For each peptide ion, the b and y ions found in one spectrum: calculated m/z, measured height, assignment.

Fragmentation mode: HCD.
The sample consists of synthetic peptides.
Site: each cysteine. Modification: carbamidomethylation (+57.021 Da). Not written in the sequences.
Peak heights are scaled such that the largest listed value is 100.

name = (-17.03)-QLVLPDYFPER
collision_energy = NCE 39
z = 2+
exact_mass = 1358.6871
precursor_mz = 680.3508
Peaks
> 175.12 / 27 <y1>
> 225.12 / 6 <b2>
> 304.16 / 1 <y2>
> 324.19 / 21 <b3>
> 401.21 / 36 <y3>
> 462.22 / 9 <y7²⁺>
> 548.28 / 23 <y4>
> 711.35 / 81 <y5>
> 826.37 / 30 <y6>
> 923.43 / 100 <y7>
> 1036.51 / 4 <y8>
//

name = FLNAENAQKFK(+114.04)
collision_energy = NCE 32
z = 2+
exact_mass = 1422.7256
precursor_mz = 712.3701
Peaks
> 261.16 / 100 <y1>
> 375.20 / 47 <b3>
> 408.22 / 57 <y2>
> 425.23 / 2 <y6²⁺>
> 446.24 / 16 <b4>
> 525.27 / 5 <y8²⁺>
> 536.32 / 70 <y3>
> 575.28 / 7 <b5>
> 582.29 / 6 <y9²⁺>
> 638.84 / 3 <y10²⁺>
> 664.38 / 25 <y4>
> 689.33 / 2 <b6>
> 735.41 / 44 <y5>
> 760.36 / 8 <b7>
> 849.46 / 62 <y6>
> 978.50 / 48 <y7>
> 1049.54 / 46 <y8>
> 1163.58 / 68 <y9>
> 1276.66 / 3 <y10>
//

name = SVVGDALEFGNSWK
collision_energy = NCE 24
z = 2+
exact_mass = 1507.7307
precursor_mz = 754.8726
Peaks
> 147.11 / 8 <y1>
> 187.11 / 100 <b2>
> 286.18 / 33 <b3>
> 333.19 / 10 <y2>
> 343.20 / 7 <b4>
> 420.22 / 11 <y3>
> 458.22 / 12 <b5>
> 529.26 / 14 <b6>
> 534.27 / 9 <y4>
> 583.78 / 1 <y10²⁺>
> 591.29 / 39 <y5>
> 612.29 / 3 <y11²⁺>
> 642.35 / 9 <b7>
> 661.82 / 84 <y12²⁺>
> 711.36 / 2 <y13²⁺>
> 738.36 / 60 <y6>
> 771.39 / 7 <b8>
> 867.40 / 79 <y7>
> 918.46 / 3 <b9>
> 975.48 / 1 <b10>
> 980.48 / 55 <y8>
> 1051.52 / 31 <y9>
> 1089.52 / 1 <b11>
> 1166.55 / 22 <y10>
> 1176.55 / 2 <b12>
> 1223.57 / 91 <y11>
> 1322.64 / 38 <y12>
//

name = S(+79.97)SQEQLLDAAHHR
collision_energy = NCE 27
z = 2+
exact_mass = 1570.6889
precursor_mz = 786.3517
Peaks
> 175.12 / 37 <y1>
> 312.18 / 59 <y2>
> 383.10 / 14 <b3>
> 449.24 / 48 <y3>
> 466.76 / 2 <y8²⁺>
> 512.14 / 9 <b4>
> 520.27 / 32 <y4>
> 530.79 / 14 <y9²⁺>
> 591.31 / 83 <y5>
> 595.31 / 39 <y10²⁺>
> 640.20 / 8 <b5>
> 659.34 / 22 <y11²⁺>
> 702.85 / 45 <y12²⁺>
> 706.34 / 100 <y6>
> 753.28 / 14 <b6>
> 819.42 / 100 <y7>
> 932.51 / 75 <y8>
> 981.39 / 2 <b8>
> 1060.56 / 46 <y9>
> 1123.47 / 2 <b10>
> 1189.61 / 58 <y10>
> 1260.53 / 9 <b11>
> 1317.67 / 2 <y11>
> 1397.58 / 7 <b12>
//

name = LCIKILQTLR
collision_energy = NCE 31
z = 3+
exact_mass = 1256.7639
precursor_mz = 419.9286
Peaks
> 175.12 / 27 <y1>
> 274.12 / 43 <b2>
> 288.20 / 9 <y2>
> 387.21 / 5 <b3>
> 389.25 / 40 <y3>
> 436.29 / 33 <y7²⁺>
> 492.83 / 10 <y8²⁺>
> 515.30 / 11 <b4>
> 517.31 / 45 <y4>
> 572.85 / 53 <y9²⁺>
> 628.39 / 10 <b5>
> 630.39 / 85 <y5>
> 741.47 / 3 <b6>
> 743.48 / 100 <y6>
> 871.57 / 68 <y7>
//

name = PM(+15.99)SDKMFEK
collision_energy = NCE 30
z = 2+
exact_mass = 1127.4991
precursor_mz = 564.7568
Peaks
> 147.11 / 70 <y1>
> 245.10 / 52 <b2>
> 276.16 / 23 <y2>
> 332.13 / 4 <b3>
> 423.22 / 21 <y3>
> 427.18 / 9 <b7²⁺>
> 442.71 / 4 <y7²⁺>
> 447.15 / 19 <b4>
> 491.70 / 10 <b8²⁺>
> 516.23 / 46 <y8²⁺>
> 554.26 / 18 <y4>
> 575.25 / 9 <b5>
> 682.36 / 27 <y5>
> 706.29 / 9 <b6>
> 797.39 / 9 <y6>
> 853.36 / 12 <b7>
> 884.42 / 100 <y7>
> 982.40 / 22 <b8>
> 1031.45 / 34 <y8>
//

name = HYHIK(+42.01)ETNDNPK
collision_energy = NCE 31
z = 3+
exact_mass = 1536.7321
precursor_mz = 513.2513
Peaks
> 147.11 / 79 <y1>
> 219.60 / 9 <b3²⁺>
> 244.17 / 89 <y2>
> 301.13 / 46 <b2>
> 358.21 / 22 <y3>
> 361.19 / 82 <b5²⁺>
> 425.71 / 50 <b6²⁺>
> 438.19 / 82 <b3>
> 473.24 / 12 <y4>
> 476.24 / 12 <b7²⁺>
> 494.24 / 11 <y8²⁺>
> 551.27 / 43 <b4>
> 587.28 / 22 <y5>
> 590.77 / 46 <b9²⁺>
> 647.79 / 8 <b10²⁺>
> 688.33 / 79 <y6>
> 700.84 / 34 <y11²⁺>
> 721.38 / 27 <b5>
> 817.37 / 100 <y7>
> 987.47 / 41 <y8>
//

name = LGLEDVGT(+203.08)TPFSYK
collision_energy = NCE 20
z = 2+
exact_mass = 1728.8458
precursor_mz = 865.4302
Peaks
> 147.11 / 13 <y1>
> 171.11 / 4 <b2>
> 284.20 / 20 <b3>
> 310.18 / 14 <y2>
> 397.21 / 18 <y3>
> 413.24 / 41 <b4>
> 528.27 / 45 <b5>
> 627.33 / 100 <b6>
> 641.33 / 61 <y5>
> 684.36 / 21 <b7>
> 742.38 / 45 <y6>
> 780.38 / 3 <y12²⁺>
> 1046.50 / 13 <y7>
> 1089.53 / 4 <b9>
> 1103.53 / 68 <y8>
> 1202.59 / 15 <y9>
> 1317.62 / 18 <y10>
> 1446.66 / 5 <y11>
//

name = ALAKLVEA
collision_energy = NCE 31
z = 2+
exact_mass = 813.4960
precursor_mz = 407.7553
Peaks
> 185.13 / 96 <b2>
> 219.10 / 23 <y2>
> 256.17 / 18 <b3>
> 318.17 / 8 <y3>
> 384.26 / 11 <b4>
> 431.25 / 10 <y4>
> 497.34 / 62 <b5>
> 559.34 / 32 <y5>
> 596.41 / 47 <b6>
> 630.38 / 100 <y6>
> 725.46 / 10 <b7>
> 743.47 / 5 <y7>
//

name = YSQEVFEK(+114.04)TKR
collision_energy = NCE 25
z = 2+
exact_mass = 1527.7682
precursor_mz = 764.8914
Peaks
> 175.12 / 19 <y1>
> 251.10 / 5 <b2>
> 303.21 / 7 <y2>
> 379.16 / 6 <b3>
> 404.26 / 9 <y3>
> 508.20 / 37 <b4>
> 511.29 / 7 <y7²⁺>
> 575.81 / 6 <y8²⁺>
> 607.27 / 21 <b5>
> 639.84 / 64 <y9²⁺>
> 646.40 / 20 <y4>
> 683.36 / 52 <y10²⁺>
> 754.34 / 6 <b6>
> 775.44 / 29 <y5>
> 922.51 / 100 <y6>
> 1021.58 / 44 <y7>
> 1150.62 / 36 <y8>
> 1226.57 / 7 <b9>
//